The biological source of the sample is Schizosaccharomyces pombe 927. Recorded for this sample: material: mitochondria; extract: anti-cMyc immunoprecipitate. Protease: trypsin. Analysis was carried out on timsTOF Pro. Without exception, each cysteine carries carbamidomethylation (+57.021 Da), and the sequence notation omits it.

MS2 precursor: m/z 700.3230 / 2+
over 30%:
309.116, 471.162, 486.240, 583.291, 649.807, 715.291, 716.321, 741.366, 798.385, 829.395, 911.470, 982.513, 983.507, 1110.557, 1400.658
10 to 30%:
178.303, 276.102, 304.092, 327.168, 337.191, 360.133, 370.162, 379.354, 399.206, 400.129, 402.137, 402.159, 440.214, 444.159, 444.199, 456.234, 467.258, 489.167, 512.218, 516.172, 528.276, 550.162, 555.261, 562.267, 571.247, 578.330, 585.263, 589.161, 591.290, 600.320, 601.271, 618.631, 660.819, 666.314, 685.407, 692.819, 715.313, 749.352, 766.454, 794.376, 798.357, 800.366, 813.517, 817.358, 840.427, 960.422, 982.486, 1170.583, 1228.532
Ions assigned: 583.291 y4, 741.366 y6, 798.385 y7, 911.470 y8, 456.234 y8++, 982.513 y9, 1110.557 y10, 489.167 b4, 817.358 b8, 400.129 b3-H2O, 471.162 b4-H2O, 360.133 int CQA
Top candidate: ECQALGGTCLYK
Probability correct: 99%
Modifications: only the fixed ones; Elemental formula: C58H94N16O20S2; Theoretical neutral mass: 1398.6272 Da; Precursor error: +3.1 ppm; Matched intensity: 32%; Bond coverage: 6 of 11; Order taken from the database: E1-C2, G7-T8, C9-K12